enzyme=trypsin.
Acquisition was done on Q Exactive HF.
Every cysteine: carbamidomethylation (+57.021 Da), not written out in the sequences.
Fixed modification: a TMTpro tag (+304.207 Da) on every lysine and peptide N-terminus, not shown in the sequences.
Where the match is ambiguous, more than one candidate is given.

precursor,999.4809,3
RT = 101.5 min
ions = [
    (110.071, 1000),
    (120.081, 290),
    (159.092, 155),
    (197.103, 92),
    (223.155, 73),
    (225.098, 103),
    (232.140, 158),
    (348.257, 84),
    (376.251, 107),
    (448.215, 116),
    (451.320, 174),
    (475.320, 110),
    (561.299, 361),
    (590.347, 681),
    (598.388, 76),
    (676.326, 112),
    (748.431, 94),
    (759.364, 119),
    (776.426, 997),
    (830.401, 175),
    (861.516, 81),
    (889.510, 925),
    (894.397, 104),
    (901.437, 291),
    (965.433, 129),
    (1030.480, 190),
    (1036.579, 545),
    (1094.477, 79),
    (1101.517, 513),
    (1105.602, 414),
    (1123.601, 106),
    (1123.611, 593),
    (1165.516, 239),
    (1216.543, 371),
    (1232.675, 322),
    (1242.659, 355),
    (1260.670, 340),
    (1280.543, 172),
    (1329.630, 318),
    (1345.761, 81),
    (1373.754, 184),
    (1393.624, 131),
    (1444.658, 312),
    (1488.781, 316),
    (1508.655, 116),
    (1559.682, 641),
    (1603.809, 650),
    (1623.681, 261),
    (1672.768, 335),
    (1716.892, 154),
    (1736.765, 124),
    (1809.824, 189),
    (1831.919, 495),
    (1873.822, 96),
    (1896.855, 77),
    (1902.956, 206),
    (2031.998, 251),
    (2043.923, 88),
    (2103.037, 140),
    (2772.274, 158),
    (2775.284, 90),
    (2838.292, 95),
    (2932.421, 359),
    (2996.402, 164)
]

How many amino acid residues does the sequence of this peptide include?
24 residues in total.

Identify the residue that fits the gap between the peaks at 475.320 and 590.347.
The distance between the peaks is 115.027, which fits the residue mass of aspartate (D), 115.027.

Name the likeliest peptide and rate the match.
#1 AVDWIFSHIDDLDAEAAM[+15.9949]DISEGR, 99%

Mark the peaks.
imm H	110.07
b4	776.43
b5	889.51
b3	590.35
b11	1603.81
y15-CH4SO	1559.68
b7	1123.61
b6	1036.58
y11-CH4SO	1101.52
b13	1831.92
b7-H2O	1105.60
y12-CH4SO	1216.54
y5	561.30
b8-H2O	1242.66
b8	1260.67
y16-CH4SO	1672.77
a8	1232.68
y13-CH4SO	1329.63
b10	1488.78
y14-CH4SO	1444.66
y9-CH4SO	901.44
imm F	120.08
y15	1623.68
b15	2032.00
y11	1165.52
b14	1902.96
y10-CH4SO	1030.48
y17-CH4SO	1809.82
b9	1373.75
y8-CH4SO	830.40
y12	1280.54
y2	232.14
imm W	159.09
b12	1716.89
b16	2103.04
y13	1393.62
y9	965.43
y16	1736.77
y7-CH4SO	759.36
y14	1508.66
y4	448.22
y6	676.33
b2	475.32
b1	376.25
y8	894.40
SH internal	225.10
y17	1873.82
a4	748.43
SH-CO internal	197.10
y19-CH4SO	2043.92
a1	348.26
a5	861.52
a9	1345.76
y10	1094.48
y18-CH4SO	1896.86

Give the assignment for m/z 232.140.
m/z 232.140 is identified as y2, representing the last 2 residues (GR), charge 1+.

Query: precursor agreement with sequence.
The calculated value is m/z 999.4804, and the resulting error is +0.5 ppm.

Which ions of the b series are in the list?
b1, b2, b3, b4, b5, b6, b7, b8, b9, b10, b11, b12, b13, b14, b15 and b16.

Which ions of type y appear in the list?
y2, y4, y5, y6, y8, y9, y10, y11, y12, y13, y14, y15, y16 and y17.